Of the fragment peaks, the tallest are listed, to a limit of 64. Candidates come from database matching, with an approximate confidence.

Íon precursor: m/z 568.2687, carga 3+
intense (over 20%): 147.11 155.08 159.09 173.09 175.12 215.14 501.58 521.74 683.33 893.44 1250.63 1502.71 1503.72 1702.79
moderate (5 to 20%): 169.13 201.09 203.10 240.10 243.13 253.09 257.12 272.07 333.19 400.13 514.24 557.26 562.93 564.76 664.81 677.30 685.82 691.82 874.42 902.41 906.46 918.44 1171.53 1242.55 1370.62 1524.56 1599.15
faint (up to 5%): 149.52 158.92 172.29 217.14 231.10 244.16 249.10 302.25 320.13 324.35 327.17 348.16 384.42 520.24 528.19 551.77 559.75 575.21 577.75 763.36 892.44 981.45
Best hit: AEHDLRENYNAGWK
Assignment confidence: near certain, 99%
PTMs: none; Calculated mass: 1701.7859 Da; Mass error: -1.0 ppm; Matched intensity: 52%; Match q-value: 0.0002; Organism: Caenorhabditis elegans; Residues the ladder does not order: A1-E2, L5-R6, E7-Y9, A11-G12
Labelled peaks: Imm-W (159.09); parent (1702.79); y12+++ (501.58); y10 (1250.63); y1 (147.11); a2 (173.09); y12 (1502.71); y11++ (683.33); b10 (1242.55); y2 (333.19); b12-NH3++ (677.30); b2 (201.09); b12++ (685.82); b12 (1370.62); b9++ (564.76); y8 (981.45); b3-H2O (320.13)

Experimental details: Organism: Caenorhabditis elegans. Sample details: material: whole worm lysate, RNA bait pulldown; time: gravid adult; medium: NGM plates with E. coli HB101. The proteins had been digested by trypsin. The data come from Q Exactive. Processing: isotope clusters collapsed and converted to charge 1; other peaks left as measured.